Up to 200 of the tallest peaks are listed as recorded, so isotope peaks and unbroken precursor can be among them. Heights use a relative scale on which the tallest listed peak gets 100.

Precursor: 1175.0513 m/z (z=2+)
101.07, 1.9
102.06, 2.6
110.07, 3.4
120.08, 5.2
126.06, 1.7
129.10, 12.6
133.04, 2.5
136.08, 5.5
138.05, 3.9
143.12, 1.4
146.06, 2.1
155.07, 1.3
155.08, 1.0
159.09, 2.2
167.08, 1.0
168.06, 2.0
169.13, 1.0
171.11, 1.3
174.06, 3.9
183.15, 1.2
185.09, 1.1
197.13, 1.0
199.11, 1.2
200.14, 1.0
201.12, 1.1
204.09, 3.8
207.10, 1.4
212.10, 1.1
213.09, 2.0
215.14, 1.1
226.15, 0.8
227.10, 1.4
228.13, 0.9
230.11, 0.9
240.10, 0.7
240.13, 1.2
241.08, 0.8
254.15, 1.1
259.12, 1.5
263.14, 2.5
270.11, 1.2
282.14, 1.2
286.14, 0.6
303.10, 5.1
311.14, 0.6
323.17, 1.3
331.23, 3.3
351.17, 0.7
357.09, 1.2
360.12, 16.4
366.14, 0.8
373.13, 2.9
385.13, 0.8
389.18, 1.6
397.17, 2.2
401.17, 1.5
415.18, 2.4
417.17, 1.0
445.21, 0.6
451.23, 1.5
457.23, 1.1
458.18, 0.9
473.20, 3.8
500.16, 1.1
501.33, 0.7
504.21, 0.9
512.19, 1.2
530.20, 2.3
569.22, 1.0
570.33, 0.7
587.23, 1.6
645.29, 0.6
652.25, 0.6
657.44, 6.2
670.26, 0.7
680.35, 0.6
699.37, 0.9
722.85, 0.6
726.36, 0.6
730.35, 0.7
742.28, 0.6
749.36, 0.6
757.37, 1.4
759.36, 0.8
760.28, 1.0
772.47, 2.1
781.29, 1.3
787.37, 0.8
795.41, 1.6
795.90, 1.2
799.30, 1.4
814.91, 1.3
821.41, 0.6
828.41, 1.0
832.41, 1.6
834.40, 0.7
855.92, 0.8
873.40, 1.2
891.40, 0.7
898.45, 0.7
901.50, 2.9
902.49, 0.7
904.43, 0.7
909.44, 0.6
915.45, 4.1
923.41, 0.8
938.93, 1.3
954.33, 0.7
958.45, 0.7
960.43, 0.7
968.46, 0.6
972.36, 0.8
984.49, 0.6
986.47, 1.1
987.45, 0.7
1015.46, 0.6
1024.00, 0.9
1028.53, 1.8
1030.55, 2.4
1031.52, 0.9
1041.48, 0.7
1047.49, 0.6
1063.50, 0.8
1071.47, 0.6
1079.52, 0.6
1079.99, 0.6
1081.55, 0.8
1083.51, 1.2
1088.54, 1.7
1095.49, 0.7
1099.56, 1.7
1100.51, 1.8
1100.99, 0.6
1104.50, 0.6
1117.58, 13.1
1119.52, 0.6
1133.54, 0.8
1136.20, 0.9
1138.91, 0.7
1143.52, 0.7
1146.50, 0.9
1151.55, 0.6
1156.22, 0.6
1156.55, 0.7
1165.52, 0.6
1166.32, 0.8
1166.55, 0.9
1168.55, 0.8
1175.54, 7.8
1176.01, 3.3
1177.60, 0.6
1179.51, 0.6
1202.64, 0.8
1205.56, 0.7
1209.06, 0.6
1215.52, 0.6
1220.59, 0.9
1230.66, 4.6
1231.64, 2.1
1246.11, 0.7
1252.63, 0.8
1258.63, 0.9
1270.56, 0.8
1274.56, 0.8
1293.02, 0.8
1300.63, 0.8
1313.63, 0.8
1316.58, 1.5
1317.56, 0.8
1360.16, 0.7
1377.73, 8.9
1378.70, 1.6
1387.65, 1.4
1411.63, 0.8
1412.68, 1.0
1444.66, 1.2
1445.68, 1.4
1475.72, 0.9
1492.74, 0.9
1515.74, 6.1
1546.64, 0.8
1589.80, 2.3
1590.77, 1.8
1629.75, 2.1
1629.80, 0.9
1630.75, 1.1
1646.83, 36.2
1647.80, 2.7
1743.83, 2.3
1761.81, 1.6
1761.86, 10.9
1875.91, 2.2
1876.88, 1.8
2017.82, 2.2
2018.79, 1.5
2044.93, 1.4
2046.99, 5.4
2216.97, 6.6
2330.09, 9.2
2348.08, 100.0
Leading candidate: [+42.0106]-MEGLDDGPDFLSEEDRGLKAI [99%]
PTMs: acetylation on the N-terminus
Monoisotopic mass: 2348.0842 Da
Share of listed intensity explained: 34%
Protein's organism: Mus musculus
Precursor neutral mass: 2348.088 Da
Residues the ladder does not order: G17-L18, K19-I21
Peak labels: Imm-E 102.06 | Imm-F 120.08 | a1 146.06 | b1 174.06 | internal-DGP 270.11 | internal-GLD 286.14 | b2 303.10 | y3 331.23 | b3 360.12 | internal-DDGP 385.13 | internal-GLDD 401.17 | internal-EGLD 415.18 | internal-GPDF 417.17 | a4 445.21 | b4 473.20 | y5 501.33 | y6 657.44 | b7-H2O 742.28 | b7 760.28 | y7 772.47 | y14(2+) 795.41 | y15-H2O(2+) 814.91 | y8 901.50 | y17(2+) 938.93 | b9-H2O 954.33 | b9 972.36 | y18-H2O(2+) 986.47 | y19(2+) 1024.00 | y9 1030.55 | y20-H2O(2+) 1079.52 | y10-H2O 1099.56 | b20-NH3(2+) 1100.99 | y10 1117.58 | y11 1230.66 | y12 1377.73 | y13-NH3 1475.72 | y13 1492.74 | y14 1589.80 | y15-NH3 1629.80 | y15 1646.83 | y16-H2O 1743.83 | y16 1761.86 | y17 1876.88 | y19 2046.99

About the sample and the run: The specimen is from Mus musculus. No protease step here; the peptides were measured undigested. Run on Q Exactive.